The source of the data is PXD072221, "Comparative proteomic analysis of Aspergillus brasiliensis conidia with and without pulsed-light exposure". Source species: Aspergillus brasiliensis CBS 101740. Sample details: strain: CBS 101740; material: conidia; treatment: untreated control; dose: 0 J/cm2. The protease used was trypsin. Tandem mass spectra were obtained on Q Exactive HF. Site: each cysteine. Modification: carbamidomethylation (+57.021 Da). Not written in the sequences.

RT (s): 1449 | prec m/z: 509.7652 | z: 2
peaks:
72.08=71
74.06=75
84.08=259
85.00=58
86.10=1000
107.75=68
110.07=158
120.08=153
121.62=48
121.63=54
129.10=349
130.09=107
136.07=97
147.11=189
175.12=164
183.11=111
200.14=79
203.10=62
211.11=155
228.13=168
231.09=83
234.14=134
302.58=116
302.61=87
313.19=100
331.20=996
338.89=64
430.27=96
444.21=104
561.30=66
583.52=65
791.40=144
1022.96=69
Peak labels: 72.08 is immonium V | 74.06 is immonium T | 84.08 is immonium K-17 | 86.10 is immonium L/I | 129.10 is y1-18 | 130.09 is y1-17 | 147.11 is y1 | 200.14 is a2 | 211.11 is b2-17 | 228.13 is b2 | 234.14 is y2 | 313.19 is y3-18 | 331.20 is y3 | 430.27 is y4 | 444.21 is y8-18(2+) | 561.30 is y5 | 791.40 is y7
Match: LNTEMVPSK (99%)
PTMs: none; Monoisotopic mass: 1017.5165 Da; Mass error: -0.6 ppm; Explained intensity: 74%; Backbone bonds with an ion: 6 of 8; Precursor neutral mass: 1017.516 Da